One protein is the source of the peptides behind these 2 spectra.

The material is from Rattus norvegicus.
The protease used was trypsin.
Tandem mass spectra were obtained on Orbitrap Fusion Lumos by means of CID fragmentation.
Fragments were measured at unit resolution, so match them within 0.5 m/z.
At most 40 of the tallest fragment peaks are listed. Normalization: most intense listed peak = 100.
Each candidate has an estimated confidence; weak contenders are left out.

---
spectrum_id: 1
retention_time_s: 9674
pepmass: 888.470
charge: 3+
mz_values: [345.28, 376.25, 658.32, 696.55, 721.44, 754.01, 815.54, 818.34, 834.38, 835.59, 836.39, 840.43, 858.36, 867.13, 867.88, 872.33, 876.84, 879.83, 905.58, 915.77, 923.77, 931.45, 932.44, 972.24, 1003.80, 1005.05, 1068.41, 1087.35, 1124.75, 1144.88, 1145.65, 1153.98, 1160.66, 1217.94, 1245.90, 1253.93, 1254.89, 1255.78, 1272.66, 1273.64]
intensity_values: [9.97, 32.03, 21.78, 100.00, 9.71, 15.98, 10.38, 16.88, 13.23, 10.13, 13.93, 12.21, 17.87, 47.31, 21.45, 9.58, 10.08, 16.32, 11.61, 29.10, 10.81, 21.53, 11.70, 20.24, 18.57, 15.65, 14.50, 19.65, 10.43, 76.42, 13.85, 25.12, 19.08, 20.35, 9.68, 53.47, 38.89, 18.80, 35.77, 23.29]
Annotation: 376.25 -> y1+ +K[TMT6plex]; 721.44 -> y4+ +TED; 834.38 -> y5+ +L; 905.58 -> y6+ +A; 696.55 -> y8++ +K[TMT6plex]E; 754.01 -> y9++ +D; 867.13 -> y11++ +PE; 923.77 -> y12++ +L; 1003.80 -> y13++ +C[Carbamidomethyl]; 1068.41 -> y14++ +E; 1124.75 -> y15++ +L; 345.28 -> b1+ +[TMT6plex]-D; 658.32 -> b4+ +ALE; 818.34 -> b5+ +C[Carbamidomethyl]; 931.45 -> b6+ +L; 1272.66 -> b9+ +PED; 815.54 -> b10++ +K[TMT6plex]; 879.83 -> b11++ +E; 915.77 -> b12++ +A; 972.24 -> b13++ +L; 1087.35 -> b15++ +TE; 1144.88 -> b16++ +D; 932.44 -> b6+ isotope; 1273.64 -> b9+ isotope
Potential peptides:
  [TMT6plex]-DALEC[Carbamidomethyl]LPEDK[TMT6plex]EALTEDK[TMT6plex], secure

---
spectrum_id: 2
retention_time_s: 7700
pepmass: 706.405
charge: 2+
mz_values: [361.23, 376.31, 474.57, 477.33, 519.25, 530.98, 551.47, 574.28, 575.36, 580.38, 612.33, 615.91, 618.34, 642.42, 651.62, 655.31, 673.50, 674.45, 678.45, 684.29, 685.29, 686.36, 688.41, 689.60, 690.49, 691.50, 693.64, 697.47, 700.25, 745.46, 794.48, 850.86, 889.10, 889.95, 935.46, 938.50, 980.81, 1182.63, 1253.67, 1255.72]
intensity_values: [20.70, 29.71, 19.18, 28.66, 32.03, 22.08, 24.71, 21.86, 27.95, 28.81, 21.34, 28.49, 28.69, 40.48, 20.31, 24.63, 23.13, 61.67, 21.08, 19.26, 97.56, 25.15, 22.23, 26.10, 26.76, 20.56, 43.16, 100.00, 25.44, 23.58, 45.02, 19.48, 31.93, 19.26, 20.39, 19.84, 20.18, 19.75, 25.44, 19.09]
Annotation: 376.31 -> y1+ +K[TMT6plex]; 477.33 -> y2+ +T; 794.48 -> y5+ +SMV; 519.25 -> b3+ +[TMT6plex]-SAM; 618.34 -> b4+ +V; 935.46 -> b7+ +SMV; 697.47 -> prec-H2O++
Potential peptides:
  [TMT6plex]-SAMVSMVTK[TMT6plex], probable

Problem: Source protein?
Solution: Ubiquitin-like modifier-activating enzyme 1 (Uba1, Q5U300).

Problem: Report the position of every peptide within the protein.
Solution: SAMVSMVTK (218-226), DALECLPEDKEALTEDK (427-443).

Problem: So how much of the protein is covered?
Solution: Together they cover 26 out of 1058 residues (2%).